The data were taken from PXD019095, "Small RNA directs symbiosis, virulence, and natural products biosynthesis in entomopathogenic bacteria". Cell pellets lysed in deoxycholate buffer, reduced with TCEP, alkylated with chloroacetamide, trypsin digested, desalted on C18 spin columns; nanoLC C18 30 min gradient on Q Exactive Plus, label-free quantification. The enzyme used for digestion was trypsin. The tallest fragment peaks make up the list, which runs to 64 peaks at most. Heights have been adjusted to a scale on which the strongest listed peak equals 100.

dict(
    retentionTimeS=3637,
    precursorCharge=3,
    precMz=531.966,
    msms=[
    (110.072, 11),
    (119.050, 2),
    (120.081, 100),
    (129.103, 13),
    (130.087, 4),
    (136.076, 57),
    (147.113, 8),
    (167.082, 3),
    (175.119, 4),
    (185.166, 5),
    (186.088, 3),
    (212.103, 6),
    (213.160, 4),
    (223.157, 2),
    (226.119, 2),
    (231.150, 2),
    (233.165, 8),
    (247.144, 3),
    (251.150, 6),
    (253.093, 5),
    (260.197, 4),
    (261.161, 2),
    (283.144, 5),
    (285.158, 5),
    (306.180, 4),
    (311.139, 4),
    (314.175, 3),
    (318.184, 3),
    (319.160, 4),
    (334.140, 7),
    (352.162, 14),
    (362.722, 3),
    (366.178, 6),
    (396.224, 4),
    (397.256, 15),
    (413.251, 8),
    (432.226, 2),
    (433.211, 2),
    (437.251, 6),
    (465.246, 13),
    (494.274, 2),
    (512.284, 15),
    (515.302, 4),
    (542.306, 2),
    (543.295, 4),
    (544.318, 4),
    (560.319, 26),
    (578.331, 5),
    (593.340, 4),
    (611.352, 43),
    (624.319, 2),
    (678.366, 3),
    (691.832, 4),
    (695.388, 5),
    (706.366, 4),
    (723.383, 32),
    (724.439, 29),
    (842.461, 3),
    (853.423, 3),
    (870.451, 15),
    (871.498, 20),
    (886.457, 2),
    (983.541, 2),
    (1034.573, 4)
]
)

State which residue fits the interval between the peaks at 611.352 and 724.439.
The step is 113.087; leucine or isoleucine (L/I) has residue mass 113.084 and matches it.

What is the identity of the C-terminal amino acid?
Lysine (K).

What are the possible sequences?
KNAVFYFIVDHLK 99%

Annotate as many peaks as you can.
147.113  y1
260.197  y2
397.256  y3
512.284  y4
611.352  y5
306.180  y5²⁺
724.439  y6
362.722  y6²⁺
871.498  y7
1034.573  y8
413.251  b4
560.319  b5
723.383  b6
870.451  b7
983.541  b8
129.103  y1-H2O
130.087  y1-NH3
494.274  y4-H2O
593.340  y5-H2O
226.119  b2-NH3
396.224  b4-NH3
542.306  b5-H2O
543.295  b5-NH3
853.423  b7-NH3
695.388  a6
842.461  a7
185.166  internal IV-CO
186.088  internal NA
213.160  internal IV
223.157  internal HL-CO
233.165  internal FI-CO
247.144  internal VF
251.150  internal HL
253.093  internal DH
261.161  internal FI
283.144  internal FY-CO
285.158  internal NAV
311.139  internal FY
318.184  internal AVF
352.162  internal VDH
366.178  internal DHL
432.226  internal NAVF
465.246  internal IVDH
110.072  imm. H
120.081  imm. F
136.076  imm. Y

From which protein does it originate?
Sulfatase-like hydrolase/transferase (GPY51_16765, A0A6L9JM76), residues 285 to 297.

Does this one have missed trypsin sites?
1 (after K1).

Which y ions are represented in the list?
y1, y2, y3, y4, y5, y6, y7 and y8.

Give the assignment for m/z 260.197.
m/z 260.197 is identified as y2, representing the last 2 residues (LK), charge 1+.